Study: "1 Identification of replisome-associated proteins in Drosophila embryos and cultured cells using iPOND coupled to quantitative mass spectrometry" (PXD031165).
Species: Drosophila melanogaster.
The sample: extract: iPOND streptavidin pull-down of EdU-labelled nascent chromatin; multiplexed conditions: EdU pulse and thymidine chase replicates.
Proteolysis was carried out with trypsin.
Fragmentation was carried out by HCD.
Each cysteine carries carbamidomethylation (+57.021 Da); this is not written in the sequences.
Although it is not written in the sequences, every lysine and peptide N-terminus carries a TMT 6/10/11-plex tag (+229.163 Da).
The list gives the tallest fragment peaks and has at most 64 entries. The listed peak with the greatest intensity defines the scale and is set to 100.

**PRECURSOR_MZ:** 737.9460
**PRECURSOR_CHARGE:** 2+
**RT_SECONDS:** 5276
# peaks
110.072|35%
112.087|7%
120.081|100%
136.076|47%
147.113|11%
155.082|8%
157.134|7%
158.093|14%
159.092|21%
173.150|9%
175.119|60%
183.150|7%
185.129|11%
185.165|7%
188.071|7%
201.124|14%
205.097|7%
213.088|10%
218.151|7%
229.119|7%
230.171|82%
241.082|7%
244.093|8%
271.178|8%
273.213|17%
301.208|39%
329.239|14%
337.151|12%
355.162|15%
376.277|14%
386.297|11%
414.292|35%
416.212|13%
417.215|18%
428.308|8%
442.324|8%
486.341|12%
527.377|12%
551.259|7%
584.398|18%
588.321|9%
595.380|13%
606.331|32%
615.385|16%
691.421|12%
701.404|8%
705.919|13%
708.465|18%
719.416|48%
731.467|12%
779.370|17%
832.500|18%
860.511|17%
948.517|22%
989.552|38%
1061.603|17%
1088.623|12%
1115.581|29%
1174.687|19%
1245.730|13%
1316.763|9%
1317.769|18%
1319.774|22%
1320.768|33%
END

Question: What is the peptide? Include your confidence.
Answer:
#1 ALIGFEEVVLR	99%

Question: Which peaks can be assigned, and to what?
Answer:
175.119,y1
486.341,y4
615.385,y5
948.517,y8
1061.603,y9
1174.687,y10
301.208,b1
414.292,b2
527.377,b3
584.398,b4
731.467,b5
860.511,b6
989.552,b7
1088.623,b8
158.093,y1-NH3
271.178,y2-NH3
273.213,a1
386.297,a2
112.087,R-NH3 immonium
120.081,F immonium
230.171,tag ion

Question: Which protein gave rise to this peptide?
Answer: Uncharacterized protein, isoform A (Dmel\CG5877, Q9VXW9), residues 365 to 375 (other genes whose proteins hold it: 1).

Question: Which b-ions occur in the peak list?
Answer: b1, b2, b3, b4, b5, b6, b7 and b8.

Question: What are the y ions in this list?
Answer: y1, y4, y5, y8, y9 and y10.